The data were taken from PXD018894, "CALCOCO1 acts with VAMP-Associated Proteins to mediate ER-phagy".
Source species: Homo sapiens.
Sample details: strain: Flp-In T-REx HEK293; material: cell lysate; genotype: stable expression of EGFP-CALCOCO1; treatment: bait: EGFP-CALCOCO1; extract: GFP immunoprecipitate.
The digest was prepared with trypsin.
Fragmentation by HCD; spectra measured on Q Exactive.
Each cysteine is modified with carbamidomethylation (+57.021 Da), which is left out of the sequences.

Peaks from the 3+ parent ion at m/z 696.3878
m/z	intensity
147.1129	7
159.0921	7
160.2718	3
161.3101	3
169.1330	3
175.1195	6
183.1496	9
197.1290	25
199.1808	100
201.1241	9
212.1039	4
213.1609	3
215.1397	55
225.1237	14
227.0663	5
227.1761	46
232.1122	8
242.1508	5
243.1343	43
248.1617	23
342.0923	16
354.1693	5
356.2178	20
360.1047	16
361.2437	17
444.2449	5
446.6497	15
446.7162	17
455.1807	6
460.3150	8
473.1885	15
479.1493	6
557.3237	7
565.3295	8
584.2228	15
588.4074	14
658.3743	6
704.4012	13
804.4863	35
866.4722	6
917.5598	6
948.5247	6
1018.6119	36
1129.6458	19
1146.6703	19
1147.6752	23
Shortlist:
#1 ILELEDDIQTISEKVLTK - 0.99
Precursor error: +0.3 ppm | Bonds covered: 11 of 17 | Species: Homo sapiens | Order not fixed by the main ion series: L4-I8, S12-E13
What each peak is:
y_1 147.11
y_2 248.16
y_3 361.24
y_4 460.32
y_5 588.41
y_7 804.49
y_8 917.56
y_9 1018.61
y_10 1146.67
y_15^2 866.47
b_2 227.18
b_3 356.22
y_10-NH3 1129.65
y_10-NH3^2 565.33
a_2 199.18
int. TI-H2O 197.13
int. IS 201.12
int. VL 213.16
int. TI 215.14
int. LE-H2O 225.12
int. IQ 242.15
int. LE 243.13
int. EDD-H2O 342.09
int. EDD 360.10
int. SEKV 444.24
int. LEDD 473.19
y_10 13C 1147.68